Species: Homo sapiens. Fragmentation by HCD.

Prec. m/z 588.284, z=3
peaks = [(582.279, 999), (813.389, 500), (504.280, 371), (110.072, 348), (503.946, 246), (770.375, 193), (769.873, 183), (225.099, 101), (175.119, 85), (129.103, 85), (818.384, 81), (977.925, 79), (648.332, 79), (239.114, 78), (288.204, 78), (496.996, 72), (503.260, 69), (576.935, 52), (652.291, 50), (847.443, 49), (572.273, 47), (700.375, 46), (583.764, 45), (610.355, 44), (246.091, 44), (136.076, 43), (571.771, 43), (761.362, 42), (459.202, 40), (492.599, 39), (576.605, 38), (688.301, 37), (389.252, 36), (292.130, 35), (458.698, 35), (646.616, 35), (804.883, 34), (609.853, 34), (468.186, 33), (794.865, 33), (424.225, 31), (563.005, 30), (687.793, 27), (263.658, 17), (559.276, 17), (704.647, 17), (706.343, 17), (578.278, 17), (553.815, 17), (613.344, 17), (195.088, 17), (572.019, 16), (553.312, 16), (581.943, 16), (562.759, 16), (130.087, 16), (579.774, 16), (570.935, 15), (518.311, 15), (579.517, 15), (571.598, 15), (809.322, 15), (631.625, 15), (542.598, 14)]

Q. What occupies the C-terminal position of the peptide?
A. Arginine (R).

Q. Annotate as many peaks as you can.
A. 175.119 y1+ +R, 389.252 y3+ +IT, 263.658 y4++ +H, 613.344 y5+ +S, 700.375 y6+ +S, 847.443 y7+ +F, 424.225 y7++, 648.332 y10++ +RYE, 769.873 y12++ +QD, 813.389 y13++ +S, 542.598 y13+++, 225.099 b2+ +HS, 468.186 b4+ +QD, 458.698 b7++ +RYE, 687.793 b11++, 794.865 b13++ +IT, 761.362 y12-NH3++, 804.883 y13-NH3++, 582.279 parent-H2O+++, 459.202 internal FSSH, 110.072 immonium H, 136.076 immonium Y, 688.301 b11++ 13C, 770.375 y12++ 13C

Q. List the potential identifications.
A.
1. HSQDRYEFSSHITR - firm